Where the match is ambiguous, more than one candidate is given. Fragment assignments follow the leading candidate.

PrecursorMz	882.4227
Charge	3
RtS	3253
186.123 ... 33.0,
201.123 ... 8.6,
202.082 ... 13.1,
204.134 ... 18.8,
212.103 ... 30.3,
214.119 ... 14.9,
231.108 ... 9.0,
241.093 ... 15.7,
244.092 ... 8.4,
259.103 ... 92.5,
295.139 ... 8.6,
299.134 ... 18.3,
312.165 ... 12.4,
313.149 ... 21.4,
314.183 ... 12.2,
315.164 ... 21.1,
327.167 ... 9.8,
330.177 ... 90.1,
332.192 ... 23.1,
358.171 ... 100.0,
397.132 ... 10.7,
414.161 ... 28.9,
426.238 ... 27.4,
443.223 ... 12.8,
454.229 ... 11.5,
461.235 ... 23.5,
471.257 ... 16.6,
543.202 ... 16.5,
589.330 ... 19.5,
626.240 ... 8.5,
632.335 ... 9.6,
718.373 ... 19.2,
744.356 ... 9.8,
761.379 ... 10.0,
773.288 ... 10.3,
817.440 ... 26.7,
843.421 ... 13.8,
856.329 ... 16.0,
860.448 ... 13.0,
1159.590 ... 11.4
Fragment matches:
204.134,y2 +GK
332.192,y3 +Q
461.235,y4 +E
632.335,y5 +K[Carbamyl]
761.379,y6 +E
860.448,y7 +V
259.103,b3 +GSN
358.171,b4 +V
471.257,b5 +I
186.123,y2-H2O
314.183,y3-H2O
315.164,y3-NH3
443.223,y4-H2O
744.356,y6-NH3
843.421,y7-NH3
241.093,b3-H2O
454.229,b5-NH3
231.108,a3
330.177,a4
201.123,internal TV
202.082,internal SN
212.103,internal PN
214.119,internal NV
244.092,internal EN
299.134,internal PNS
414.161,internal PNSD
543.202,internal PNSDE
Best candidate: GSNVIPNSDETETVENVVEK[Carbamyl]EQGK, probability 30%; or something unlisted, probability 70%

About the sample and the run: Digestion of the proteins employed trypsin. Tandem mass spectra were obtained by HCD.